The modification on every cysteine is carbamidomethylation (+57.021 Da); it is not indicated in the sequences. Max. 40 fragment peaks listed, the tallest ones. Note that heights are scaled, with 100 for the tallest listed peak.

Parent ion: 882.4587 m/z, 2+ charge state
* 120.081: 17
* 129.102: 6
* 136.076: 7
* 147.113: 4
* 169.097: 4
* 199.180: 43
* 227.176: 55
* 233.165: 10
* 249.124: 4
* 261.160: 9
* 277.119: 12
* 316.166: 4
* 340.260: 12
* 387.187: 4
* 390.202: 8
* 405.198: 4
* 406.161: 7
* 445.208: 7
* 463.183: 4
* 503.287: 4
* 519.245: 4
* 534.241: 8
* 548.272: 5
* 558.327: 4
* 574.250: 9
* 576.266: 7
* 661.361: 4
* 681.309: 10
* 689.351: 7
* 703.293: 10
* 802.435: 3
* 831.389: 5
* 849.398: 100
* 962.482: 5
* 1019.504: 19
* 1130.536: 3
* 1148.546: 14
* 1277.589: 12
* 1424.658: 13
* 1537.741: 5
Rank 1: IIIFEEGIPAFEEEK
How sure: 99%
Mods: none
Molecular formula: C83H126N16O26
Precursor mass error: -0.0 ppm
Intensity explained: 93%
Backbone bonds with an ion: 11 of 14
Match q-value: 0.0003
Precursor neutral mass: 1762.903 Da
Ions assigned: 120.08 (F immonium), 129.10 (y1-H2O), 147.11 (y1), 169.10 (internal PA), 199.18 (a2), 227.18 (b2), 233.17 (internal IF-CO), 249.12 (internal FE-CO), 261.16 (internal IF), 277.12 (internal FE), 316.17 (internal PAF), 340.26 (b3), 387.19 (y3-H2O), 390.20 (internal IFE), 405.20 (y3), 406.16 (internal FEE), 445.21 (internal PAFE), 463.18 (internal FEEG), 503.29 (internal IIFE), 519.25 (internal IFEE), 534.24 (y4), 574.25 (internal PAFEE), 681.31 (y5), 703.29 (internal PAFEEE), 802.44 (b7), 831.39 (y7-H2O), 849.40 (y7), 962.48 (y8), 1019.50 (y9), 1130.54 (y10-H2O), 1148.55 (y10), 1277.59 (y11), 1424.66 (y12), 1537.74 (y13)

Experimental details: Proteins were cut into peptides with trypsin. Spectra were acquired by HCD fragmentation; the instrument was Orbitrap Exploris 480.